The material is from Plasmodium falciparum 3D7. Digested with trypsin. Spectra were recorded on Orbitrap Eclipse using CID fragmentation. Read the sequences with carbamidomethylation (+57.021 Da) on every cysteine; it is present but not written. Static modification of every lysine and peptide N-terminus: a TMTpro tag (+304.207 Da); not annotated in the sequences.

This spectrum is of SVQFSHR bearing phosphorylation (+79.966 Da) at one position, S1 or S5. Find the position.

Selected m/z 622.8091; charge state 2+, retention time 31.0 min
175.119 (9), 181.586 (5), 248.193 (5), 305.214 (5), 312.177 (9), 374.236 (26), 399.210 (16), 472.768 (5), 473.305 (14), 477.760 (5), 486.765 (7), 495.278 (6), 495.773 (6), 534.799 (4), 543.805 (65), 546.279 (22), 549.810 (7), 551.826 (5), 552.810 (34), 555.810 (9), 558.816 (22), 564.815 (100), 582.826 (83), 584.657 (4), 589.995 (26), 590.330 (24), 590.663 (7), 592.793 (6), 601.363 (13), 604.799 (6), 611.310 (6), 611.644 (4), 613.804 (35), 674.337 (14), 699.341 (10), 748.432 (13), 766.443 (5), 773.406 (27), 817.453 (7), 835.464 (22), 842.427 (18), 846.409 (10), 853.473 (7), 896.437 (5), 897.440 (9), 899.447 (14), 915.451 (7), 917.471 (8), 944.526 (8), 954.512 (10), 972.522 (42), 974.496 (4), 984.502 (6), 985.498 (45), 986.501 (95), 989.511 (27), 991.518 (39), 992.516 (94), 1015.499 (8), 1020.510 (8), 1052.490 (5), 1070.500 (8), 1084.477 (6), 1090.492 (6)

Localization to S1 is in line with y3+ at 399.210, y4+ at 546.279 and y6+ at 773.406; localization to S5 is not. The answer is S1, corresponding to S(+79.97)VQFSHR.

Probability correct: 99%
Identified fragments: y1+ = 175.119 | cleaved tag = 305.214 | y2+ = 312.177 | y3+ = 399.210 | b2-H3PO4+ = 473.305 | b6-H3PO4++ = 486.765 | y4+ = 546.279 | b3-H3PO4+ = 601.363 | precursor-H2O++ = 613.804 | y5+ = 674.337 | b3+ = 699.341 | b4-H3PO4+ = 748.432 | y6+ = 773.406 | b5-H3PO4+ = 835.464 | b4+ = 846.409 | b6-H3PO4+ = 972.522 | b6-H2O+ = 1052.490 | b6+ = 1070.500